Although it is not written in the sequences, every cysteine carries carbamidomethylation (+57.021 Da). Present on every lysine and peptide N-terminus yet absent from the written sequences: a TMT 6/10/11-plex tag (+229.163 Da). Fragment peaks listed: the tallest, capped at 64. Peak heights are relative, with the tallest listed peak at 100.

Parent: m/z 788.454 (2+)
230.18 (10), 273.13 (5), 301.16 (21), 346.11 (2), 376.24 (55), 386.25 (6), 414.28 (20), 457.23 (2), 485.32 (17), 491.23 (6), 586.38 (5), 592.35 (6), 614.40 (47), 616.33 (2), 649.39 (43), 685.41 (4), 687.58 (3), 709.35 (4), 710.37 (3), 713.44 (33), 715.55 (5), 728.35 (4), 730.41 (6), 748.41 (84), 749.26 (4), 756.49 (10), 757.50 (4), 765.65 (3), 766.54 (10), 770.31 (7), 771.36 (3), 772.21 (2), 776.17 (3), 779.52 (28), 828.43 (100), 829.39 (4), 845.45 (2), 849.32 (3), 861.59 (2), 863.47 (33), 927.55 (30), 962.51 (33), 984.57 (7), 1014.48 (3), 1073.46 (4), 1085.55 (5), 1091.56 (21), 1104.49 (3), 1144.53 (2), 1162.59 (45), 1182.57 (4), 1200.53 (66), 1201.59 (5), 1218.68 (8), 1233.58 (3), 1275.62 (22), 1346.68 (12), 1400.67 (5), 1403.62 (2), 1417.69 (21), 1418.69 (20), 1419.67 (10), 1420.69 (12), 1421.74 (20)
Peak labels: 273.13 is a1+, 301.16 is b1+, 376.24 is y1+, 386.25 is a2+, 414.28 is b2+, 457.23 is a3+, 485.32 is b3+, 491.23 is y2+, 586.38 is a4+, 592.35 is y3+, 614.40 is b4+, 649.39 is y4+, 685.41 is a5+, 713.44 is b5+, 730.41 is y5-H2O+, 748.41 is y5+, 749.26 is y5+ 13C, 779.52 is p-H2O++, 828.43 is b6+, 829.39 is b6+ 13C, 845.45 is y6-H2O+, 863.47 is y6+, 927.55 is b7+, 962.51 is y7+, 984.57 is b8+, 1073.46 is y8-H2O+, 1085.55 is b9+, 1091.56 is y8+, 1144.53 is y9-H2O+, 1162.59 is y9+, 1182.57 is b10-H2O+, 1200.53 is b10+, 1201.59 is b10+ 13C, 1275.62 is y10+
Likeliest peptide: AIAEVDVGTDK [99%]
PTMs: only the fixed ones
Calculated monoisotopic mass: 1574.8921 Da
Intensity explained: 80%
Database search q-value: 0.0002
Stretches of unproven order: none

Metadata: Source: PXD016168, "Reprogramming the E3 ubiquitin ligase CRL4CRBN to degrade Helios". Sample: Homo sapiens. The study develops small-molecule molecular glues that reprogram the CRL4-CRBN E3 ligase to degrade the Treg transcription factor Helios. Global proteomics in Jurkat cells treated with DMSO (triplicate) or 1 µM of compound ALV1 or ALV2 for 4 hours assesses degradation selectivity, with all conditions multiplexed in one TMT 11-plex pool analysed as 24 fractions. Proteolysis: trypsin. Acquisition details: instrument Orbitrap Fusion Lumos, fragmentation CID. Fragments were measured at unit resolution, so match them within 0.5 m/z.